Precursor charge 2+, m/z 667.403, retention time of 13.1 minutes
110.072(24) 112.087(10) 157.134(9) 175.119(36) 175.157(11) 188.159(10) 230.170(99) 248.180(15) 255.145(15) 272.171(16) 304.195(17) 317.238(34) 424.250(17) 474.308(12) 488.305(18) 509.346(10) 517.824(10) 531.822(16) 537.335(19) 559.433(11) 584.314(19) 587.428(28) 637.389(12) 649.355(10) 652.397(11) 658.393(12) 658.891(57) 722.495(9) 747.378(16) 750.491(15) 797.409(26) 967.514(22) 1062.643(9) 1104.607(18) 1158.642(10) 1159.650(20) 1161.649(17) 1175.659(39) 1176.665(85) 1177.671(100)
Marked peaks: 175.119 -> y1 +R; 272.171 -> y2 +P; 584.314 -> y5 +PQS; 747.378 -> y6 +Y; 587.428 -> b1 +[TMT6plex]-K[TMT6plex]; 750.491 -> b2 +Y; 488.305 -> b4^2+ +PQ; 1062.643 -> b5 +S; 531.822 -> b5^2+; 255.145 -> y2-17; 559.433 -> a1; 722.495 -> a2; 658.393 -> prec-18^2+; 658.891 -> prec-17^2+; 112.087 -> imm(R-17); 230.170 -> cleaved tag
Likeliest peptide: [TMT6plex]-K[TMT6plex]YPQSPR
Posterior probability: 98%
Modified residues: a TMT 6/10/11-plex tag on the N-terminus and a TMT 6/10/11-plex tag on K1; Chemical formula: C55[13C]8H102N14[15N]2O15; Theoretical neutral mass: 1332.7920 Da; Bond coverage: 5 of 6; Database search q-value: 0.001; From protein: Aspartyl/asparaginyl beta-hydroxylase (ASPH, Q12797); Residues: 370-376; Species: Homo sapiens; Neutral mass: 1332.791 Da; Stretches of unproven order: P3-Q4

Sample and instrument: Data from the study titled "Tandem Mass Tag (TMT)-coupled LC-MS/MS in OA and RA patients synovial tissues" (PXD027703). The sample comes from Homo sapiens. Recorded for this sample: run type: fraction series; material: synovial tissue; mixed groups: rheumatoid arthritis pools and osteoarthritis pools; extract: high pH reversed-phase peptide fraction. Cleavage enzyme: trypsin. Tandem mass spectra were obtained on Q Exactive by means of HCD fragmentation.